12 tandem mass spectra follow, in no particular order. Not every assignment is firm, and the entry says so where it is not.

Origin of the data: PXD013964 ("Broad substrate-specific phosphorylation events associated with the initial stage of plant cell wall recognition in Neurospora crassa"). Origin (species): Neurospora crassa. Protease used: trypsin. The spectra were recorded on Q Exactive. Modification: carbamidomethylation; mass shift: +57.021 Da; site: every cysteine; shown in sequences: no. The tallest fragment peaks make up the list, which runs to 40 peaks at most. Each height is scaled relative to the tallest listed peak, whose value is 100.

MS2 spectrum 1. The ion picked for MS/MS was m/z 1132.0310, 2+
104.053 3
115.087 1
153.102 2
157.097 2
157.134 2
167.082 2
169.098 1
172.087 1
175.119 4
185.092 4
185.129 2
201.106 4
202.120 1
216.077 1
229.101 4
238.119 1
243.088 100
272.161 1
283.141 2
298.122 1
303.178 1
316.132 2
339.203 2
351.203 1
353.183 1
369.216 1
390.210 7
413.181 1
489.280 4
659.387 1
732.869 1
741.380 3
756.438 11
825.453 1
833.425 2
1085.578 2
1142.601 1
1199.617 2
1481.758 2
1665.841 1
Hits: {"AISPMPSPANGGPYS[Phospho]PGLVSQR": "99%"}
Peak assignments:
ion	m/z
imm M	104.053
a2	157.134
y1	175.119
b2	185.129
b3	272.161
int. PAN	283.141
int. SPM-H2O	298.122
y2	303.178
int. SPM	316.132
b4-H2O	351.203
int. PSPA	353.183
b4	369.216
y3	390.210
y4	489.280
y6	659.387
y15-H3PO4++	741.380
y7	756.438
y8-H3PO4	825.453
y17-H3PO4++	833.425
y10-H3PO4	1085.578
y11-H3PO4	1142.601
y12-H3PO4	1199.617
y15-H3PO4	1481.758
y17-H3PO4	1665.841

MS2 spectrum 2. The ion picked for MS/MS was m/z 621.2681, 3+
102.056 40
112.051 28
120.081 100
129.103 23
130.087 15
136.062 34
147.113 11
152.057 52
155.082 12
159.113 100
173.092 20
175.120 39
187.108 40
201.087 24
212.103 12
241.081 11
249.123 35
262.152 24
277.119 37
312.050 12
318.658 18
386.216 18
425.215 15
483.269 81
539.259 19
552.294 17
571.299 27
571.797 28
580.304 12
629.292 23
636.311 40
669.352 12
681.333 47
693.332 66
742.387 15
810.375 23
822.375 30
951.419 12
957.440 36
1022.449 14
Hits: {"SDSKAS[Phospho]AIAEEGPNYSR": "40%", "S[Phospho]DSKASAIAEEGPNYSR": "30%", "SDS[Phospho]KASAIAEEGPNYSR": "25%"}
Peak assignments (best match):
ion	m/z
imm E	102.056
y1	175.120
b4-NH3++	201.087
y2	262.152
y5++	318.658
y3	425.215
y4	539.259
b7-H3PO4	629.292
y5	636.311
y6	693.332
y7	822.375
y8	951.419
y9	1022.449

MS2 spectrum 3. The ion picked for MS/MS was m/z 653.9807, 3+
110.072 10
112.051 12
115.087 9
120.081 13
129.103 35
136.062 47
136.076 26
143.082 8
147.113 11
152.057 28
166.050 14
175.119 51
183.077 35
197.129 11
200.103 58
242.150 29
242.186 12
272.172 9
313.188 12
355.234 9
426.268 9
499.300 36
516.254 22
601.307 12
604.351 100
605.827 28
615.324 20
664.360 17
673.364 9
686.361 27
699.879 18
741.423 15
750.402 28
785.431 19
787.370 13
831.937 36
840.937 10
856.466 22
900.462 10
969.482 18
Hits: {"AQYTASTGSSLRAS[Phospho]PNLR": "50%", "AQYTAS[Phospho]TGSSLRASPNLR": "15%", "AQYTAST[Phospho]GSSLRASPNLR": "10%", "AQYTASTGSS[Phospho]LRASPNLR": "5%"}
Peak assignments (best match):
ion	m/z
imm Y	136.076
y1	175.119
b2-NH3	183.077
b2	200.103
y4	499.300
y13-H3PO4++	664.360
y14-H3PO4++	699.879
y15-H3PO4++	750.402
y16-H3PO4++	831.937

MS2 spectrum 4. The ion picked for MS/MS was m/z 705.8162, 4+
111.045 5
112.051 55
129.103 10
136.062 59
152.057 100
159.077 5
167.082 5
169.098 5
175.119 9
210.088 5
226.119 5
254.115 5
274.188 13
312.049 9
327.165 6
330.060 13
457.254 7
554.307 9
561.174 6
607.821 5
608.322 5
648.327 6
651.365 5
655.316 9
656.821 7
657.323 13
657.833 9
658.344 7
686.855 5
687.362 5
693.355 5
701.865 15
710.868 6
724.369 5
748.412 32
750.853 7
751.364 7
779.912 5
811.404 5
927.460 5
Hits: {"ASS[Phospho]PSSPPAGGSTGVSSARPSS[Phospho]PPPPGGAR": "25%", "ASSPSS[Phospho]PPAGGSTGVSSARPSS[Phospho]PPPPGGAR": "20%", "ASSPS[Phospho]SPPAGGSTGVSSARPSS[Phospho]PPPPGGAR": "5%", "ASS[Phospho]PSSPPAGGSTGVSSARPS[Phospho]SPPPPGGAR": "5%"}
Peak assignments (best match):
ion	m/z
b2	159.077
y1	175.119
int. PAG	226.119
y5	457.254
y6	554.307
y7	651.365
y14-H3PO4++	658.344
y15-H3PO4++	701.865
y8	748.412
y15++	750.853
y17-H3PO4++	779.912

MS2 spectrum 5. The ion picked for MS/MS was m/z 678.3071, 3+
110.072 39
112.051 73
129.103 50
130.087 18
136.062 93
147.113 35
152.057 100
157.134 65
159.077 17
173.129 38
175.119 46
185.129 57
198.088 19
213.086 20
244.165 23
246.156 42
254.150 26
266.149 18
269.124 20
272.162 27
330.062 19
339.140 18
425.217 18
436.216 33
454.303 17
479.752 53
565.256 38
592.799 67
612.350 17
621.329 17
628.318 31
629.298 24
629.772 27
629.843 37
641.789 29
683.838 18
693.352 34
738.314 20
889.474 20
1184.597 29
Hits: {"LASLS[Phospho]QAPES[Phospho]PVKESSSR": "80%", "LAS[Phospho]LSQAPES[Phospho]PVKESSSR": "15%"}
Peak assignments (best match):
ion	m/z
a2	157.134
int. AS	159.077
y1	175.119
b2	185.129
a3	244.165
b3-H2O	254.150
b3	272.162
y4	436.216
y9-H3PO4++	479.752
y5	565.256
y11-H3PO4++	592.799
y12-H3PO4++	628.318
y11++	641.789
y6	693.352
y8	889.474
y11-H3PO4	1184.597

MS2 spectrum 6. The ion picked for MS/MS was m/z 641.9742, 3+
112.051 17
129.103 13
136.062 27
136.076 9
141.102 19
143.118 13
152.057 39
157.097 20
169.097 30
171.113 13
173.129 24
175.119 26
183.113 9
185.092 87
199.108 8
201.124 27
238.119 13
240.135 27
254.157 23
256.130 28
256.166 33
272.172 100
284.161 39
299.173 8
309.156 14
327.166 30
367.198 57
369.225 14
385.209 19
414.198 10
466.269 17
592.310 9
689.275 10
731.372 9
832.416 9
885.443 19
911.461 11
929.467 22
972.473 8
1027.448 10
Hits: {"[Acetyl]-AAVTVSPAASPTSTTTS[Phospho]PR": "60%", "[Acetyl]-AAVTVSPAASPTSTT[Phospho]TSPR": "10%", "[Acetyl]-AAVTVSPAASPTST[Phospho]TTSPR": "5%", "[Acetyl]-AAVTVSPAASPTS[Phospho]TTTSPR": "5%"}
Peak assignments (best match):
ion	m/z
int. PA-CO	141.102
int. AV-CO	143.118
a2	157.097
int. PA	169.097
int. AV	171.113
int. VT-CO	173.129
y1	175.119
int. VT-H2O	183.113
b2	185.092
int. PT	199.108
int. VT	201.124
int. SPA-H2O	238.119
int. PAA	240.135
int. SPA	256.130
a3	256.166
y2	272.172
b3	284.161
int. SPAA	327.166
b4-H2O	367.198
b4	385.209
b5-H2O	466.269
y7-H3PO4	731.372
y8-H3PO4	832.416
y9-H3PO4	929.467
y9	1027.448

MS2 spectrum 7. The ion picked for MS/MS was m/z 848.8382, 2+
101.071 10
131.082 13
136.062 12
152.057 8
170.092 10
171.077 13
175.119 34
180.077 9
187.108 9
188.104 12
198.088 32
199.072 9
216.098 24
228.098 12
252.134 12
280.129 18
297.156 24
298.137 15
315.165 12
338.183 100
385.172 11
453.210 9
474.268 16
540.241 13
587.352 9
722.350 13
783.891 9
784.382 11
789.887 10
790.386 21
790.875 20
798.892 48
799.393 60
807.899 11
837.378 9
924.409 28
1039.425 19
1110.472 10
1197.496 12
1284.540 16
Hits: {"QSVSSADSDS[Phospho]LSDYR": "95%"}
Peak assignments:
ion	m/z
a1	101.071
y1	175.119
int. SV	187.108
a2	188.104
b2-H2O	198.088
b2-NH3	199.072
b2	216.098
b3-H2O	297.156
b3-NH3	298.137
b3	315.165
y2	338.183
b4-NH3	385.172
y3	453.210
y4	540.241
y6-H3PO4	722.350
y7-H3PO4	837.378
y8-H3PO4	924.409
y9-H3PO4	1039.425
y10-H3PO4	1110.472
y11-H3PO4	1197.496
y12-H3PO4	1284.540

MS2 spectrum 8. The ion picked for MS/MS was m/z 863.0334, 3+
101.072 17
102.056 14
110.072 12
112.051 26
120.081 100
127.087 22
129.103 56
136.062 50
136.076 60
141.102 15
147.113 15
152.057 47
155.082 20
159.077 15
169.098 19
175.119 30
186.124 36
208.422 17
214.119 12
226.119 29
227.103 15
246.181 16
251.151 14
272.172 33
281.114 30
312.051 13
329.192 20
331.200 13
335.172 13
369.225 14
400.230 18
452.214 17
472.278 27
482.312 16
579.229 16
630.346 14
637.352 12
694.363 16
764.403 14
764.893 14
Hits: {"GVSAPSSTTGVDADDDESS[Phospho]VASPEVK": "25%", "GVSAPSSTTGVDADDDES[Phospho]SVASPEVK": "20%"}
Peak assignments (best match):
ion	m/z
imm E	102.056
a2	129.103
y1	147.113
b3-H2O	226.119
y2	246.181
y4	472.278
y6	630.346

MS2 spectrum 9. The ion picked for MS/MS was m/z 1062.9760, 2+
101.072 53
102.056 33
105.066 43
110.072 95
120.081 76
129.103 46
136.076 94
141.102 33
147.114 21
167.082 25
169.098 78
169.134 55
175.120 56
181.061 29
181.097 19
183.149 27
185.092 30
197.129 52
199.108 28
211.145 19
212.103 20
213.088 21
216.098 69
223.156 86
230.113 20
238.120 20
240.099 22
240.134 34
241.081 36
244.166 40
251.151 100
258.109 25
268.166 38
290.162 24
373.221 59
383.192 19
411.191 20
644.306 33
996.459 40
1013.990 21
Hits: {"HLGFAEEASMGAATPTT[Phospho]PTR": "30%", "HLGFAEEASMGAAT[Phospho]PTTPTR": "10%", "HLGFAEEAS[Phospho]MGAATPTTPTR": "10%"}
Peak assignments (best match):
ion	m/z
imm E	102.056
imm H	110.072
imm F	120.081
y1	175.120
a2	223.156
b2	251.151
b3-H2O	290.162
y3	373.221
precursor-H3PO4++	1013.990

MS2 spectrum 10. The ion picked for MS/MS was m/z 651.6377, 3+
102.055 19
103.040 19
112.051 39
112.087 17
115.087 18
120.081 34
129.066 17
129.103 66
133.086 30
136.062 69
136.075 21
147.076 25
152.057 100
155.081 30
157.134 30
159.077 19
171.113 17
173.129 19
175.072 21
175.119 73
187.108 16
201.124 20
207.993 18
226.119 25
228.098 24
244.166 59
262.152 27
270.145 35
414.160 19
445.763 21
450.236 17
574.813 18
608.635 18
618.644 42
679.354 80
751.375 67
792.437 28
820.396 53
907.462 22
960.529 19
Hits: {"SSLTSGSSSIKS[Phospho]PGFSTSR": "90%"}
Peak assignments:
ion	m/z
imm R-NH3	112.087
imm F	120.081
a2	147.076
b2	175.072
y1	175.119
y2	262.152
b3-H2O	270.145
y4	450.236
y11-H3PO4++	574.813
y7	751.375
y8-H3PO4	820.396

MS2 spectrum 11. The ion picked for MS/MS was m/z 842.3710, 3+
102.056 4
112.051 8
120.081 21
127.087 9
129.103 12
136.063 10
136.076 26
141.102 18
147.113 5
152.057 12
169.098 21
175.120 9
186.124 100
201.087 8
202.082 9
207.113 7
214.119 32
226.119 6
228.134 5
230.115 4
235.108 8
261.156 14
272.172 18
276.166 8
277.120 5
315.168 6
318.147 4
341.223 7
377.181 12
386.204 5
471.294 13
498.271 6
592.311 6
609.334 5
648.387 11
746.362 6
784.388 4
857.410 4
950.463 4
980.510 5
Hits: {"NVYAS[Phospho]NLAETDAGTANKSS[Phospho]PLGGK": "15%", "NVYASNLAETDAGTANKS[Phospho]S[Phospho]PLGGK": "15%", "NVYASNLAETDAGT[Phospho]ANKSS[Phospho]PLGGK": "5%", "NVYASNLAET[Phospho]DAGTANKSS[Phospho]PLGGK": "5%"}
Peak assignments (best match):
ion	m/z
imm E	102.056
y1-H2O	129.103
imm Y	136.076
y1	147.113
a2	186.124
int. AE	201.087
int. YA-CO	207.113
b2	214.119
int. NL	228.134
int. AGT	230.115
int. YA	235.108
y3	261.156
b3	377.181
y5	471.294

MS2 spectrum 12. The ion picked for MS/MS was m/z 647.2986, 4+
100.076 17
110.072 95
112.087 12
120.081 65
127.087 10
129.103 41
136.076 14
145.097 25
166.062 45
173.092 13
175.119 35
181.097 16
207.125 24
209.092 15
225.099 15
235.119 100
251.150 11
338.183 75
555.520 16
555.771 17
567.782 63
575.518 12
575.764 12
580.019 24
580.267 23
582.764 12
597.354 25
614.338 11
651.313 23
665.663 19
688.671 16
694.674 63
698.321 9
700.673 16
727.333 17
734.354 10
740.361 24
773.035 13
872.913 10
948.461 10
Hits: {"ATPHSSSSFNLRS[Phospho]PTREPSEYR": "45%", "ATPHS[Phospho]SSSFNLRSPTREPSEYR": "10%", "ATPHSS[Phospho]SSFNLRSPTREPSEYR": "10%", "ATPHSSS[Phospho]SFNLRSPTREPSEYR": "10%"}
Peak assignments (best match):
ion	m/z
imm H	110.072
imm R-NH3	112.087
imm F	120.081
imm Y	136.076
a2	145.097
b2	173.092
y1	175.119
int. PH-CO	207.125
int. HS	225.099
int. PH	235.119
y2	338.183
y9++	567.782
y19++++	580.019
y19++++ M+1	580.267
y5	651.313
y17+++	698.321
y18+++	727.333